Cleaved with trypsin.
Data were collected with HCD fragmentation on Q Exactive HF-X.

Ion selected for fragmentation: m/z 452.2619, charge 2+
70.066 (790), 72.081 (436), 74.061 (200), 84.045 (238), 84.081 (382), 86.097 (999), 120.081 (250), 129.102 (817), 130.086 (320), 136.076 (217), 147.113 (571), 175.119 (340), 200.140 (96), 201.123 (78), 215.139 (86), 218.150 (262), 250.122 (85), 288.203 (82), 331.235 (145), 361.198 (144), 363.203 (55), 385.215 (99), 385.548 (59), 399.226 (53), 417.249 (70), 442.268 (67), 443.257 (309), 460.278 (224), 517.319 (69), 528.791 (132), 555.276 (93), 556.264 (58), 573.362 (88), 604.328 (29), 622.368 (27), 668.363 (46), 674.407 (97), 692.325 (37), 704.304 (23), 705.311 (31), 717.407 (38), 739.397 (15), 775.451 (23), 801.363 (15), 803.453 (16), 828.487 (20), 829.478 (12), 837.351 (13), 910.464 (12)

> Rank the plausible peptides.
QTTIELAK (0.99)

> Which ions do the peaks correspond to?
imm. T = 74.061 | imm. E-H2O = 84.045 | imm. K-NH3 = 84.081 | imm. L/I = 86.097 | y(1)-H2O = 129.102 | y(1)-NH3 = 130.086 | y(1) = 147.113 | y(2)-H2O = 200.140 | y(2)-NH3 = 201.123 | int TI = 215.139 | y(2) = 218.150 | y(3) = 331.235 | y(4)-H2O = 442.268 | precursor-H2O^2 = 443.257 | y(4) = 460.278 | b(5)-H2O = 555.276 | b(5)-NH3 = 556.264 | y(5) = 573.362 | b(6)-H2O = 668.363 | y(6) = 674.407 | b(7)-H2O = 739.397 | y(7) = 775.451

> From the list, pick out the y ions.
y1, y2, y3, y4, y5, y6 and y7.